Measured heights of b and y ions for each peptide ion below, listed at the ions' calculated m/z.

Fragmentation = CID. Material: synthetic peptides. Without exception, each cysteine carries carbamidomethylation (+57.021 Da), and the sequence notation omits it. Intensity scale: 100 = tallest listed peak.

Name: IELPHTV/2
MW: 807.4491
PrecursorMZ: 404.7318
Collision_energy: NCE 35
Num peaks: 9
219.134 2 y2
243.134 80 b2
283.668 1 y5^2
346.192 8 b6^2
356.218 28 b3
453.271 30 b4
566.330 100 y5
590.330 3 b5
695.372 14 y6

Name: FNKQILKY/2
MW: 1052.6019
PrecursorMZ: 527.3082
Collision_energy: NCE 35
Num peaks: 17
182.081 22 y1
262.119 4 b2
310.176 34 y2
332.705 1 y5^2
372.724 5 b6^2
396.753 2 y6^2
423.260 6 y3
436.771 100 b7^2
453.774 4 y7^2
518.272 71 b4
536.344 2 y4
631.356 6 b5
664.403 4 y5
744.440 74 b6
792.498 7 y6
872.535 50 b7
906.541 1 y7

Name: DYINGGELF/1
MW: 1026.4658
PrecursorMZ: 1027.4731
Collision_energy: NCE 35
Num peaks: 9
392.182 2 b3
408.213 4 y3
506.225 6 b4
522.256 6 y5
563.246 5 b5
620.267 4 b6
636.299 11 y6
749.383 50 y7
862.394 100 b8

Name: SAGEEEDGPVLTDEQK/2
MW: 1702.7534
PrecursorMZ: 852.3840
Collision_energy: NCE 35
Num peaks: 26
275.171 3 y2
345.140 4 b4
404.214 7 y3
474.183 6 b5
519.241 35 y4
603.226 11 b6
620.289 86 y5
680.317 2 y12^2
718.253 43 b7
733.373 100 y6
744.839 9 y13^2
773.349 28 y14^2
775.274 12 b8
808.868 1 y15^2
832.441 3 y7
929.494 41 y8
971.395 39 b10
986.515 86 y9
1084.479 45 b11
1101.542 47 y10
1185.527 18 b12
1230.585 30 y11
1300.554 12 b13
1359.627 19 y12
1429.597 7 b14
1557.655 7 b15

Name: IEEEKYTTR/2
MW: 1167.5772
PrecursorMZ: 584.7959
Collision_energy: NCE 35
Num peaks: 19
175.119 3 y1
243.134 31 b2
276.167 6 y2
334.690 6 y5^2
372.177 14 b3
377.214 35 y3
399.211 7 y6^2
463.733 43 y7^2
501.219 17 b4
528.254 79 y8^2
540.278 100 y4
629.314 6 b5
668.373 61 y5
792.377 11 b6
797.415 64 y6
893.425 3 b7
926.458 89 y7
994.473 4 b8
1055.500 11 y8

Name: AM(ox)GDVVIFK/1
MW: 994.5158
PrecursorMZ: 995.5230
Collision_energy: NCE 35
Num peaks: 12
294.181 5 y2
391.128 19 b4
407.265 42 y3
490.197 20 b5
506.334 41 y4
589.265 49 b6
605.402 100 y5
702.349 89 b7
720.429 6 y6
777.451 35 y7
849.417 60 b8
924.486 2 y8

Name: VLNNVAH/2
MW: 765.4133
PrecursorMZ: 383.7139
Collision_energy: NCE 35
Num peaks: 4
213.160 30 b2
334.180 5 y6^2
554.268 100 y5
667.352 10 y6

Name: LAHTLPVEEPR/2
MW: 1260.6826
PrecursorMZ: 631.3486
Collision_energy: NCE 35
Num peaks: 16
272.172 17 y2
322.187 10 b3
401.214 4 y3
423.235 9 b4
470.759 15 y8^2
530.257 50 y4
536.319 44 b5
539.288 70 y9^2
574.807 8 y10^2
726.378 100 y6
732.440 1 b7
839.462 23 y7
861.483 4 b8
940.510 27 y8
990.525 12 b9
1077.569 1 y9

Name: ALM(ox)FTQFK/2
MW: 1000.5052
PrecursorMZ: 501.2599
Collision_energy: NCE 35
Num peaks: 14
147.113 2 y1
185.128 13 b2
294.181 11 y2
332.164 26 b3
409.199 100 y6^2
422.240 10 y3
465.741 11 y7^2
479.232 8 b4
523.287 18 y4
580.280 7 b5
670.356 87 y5
708.339 7 b6
817.391 77 y6
855.407 9 b7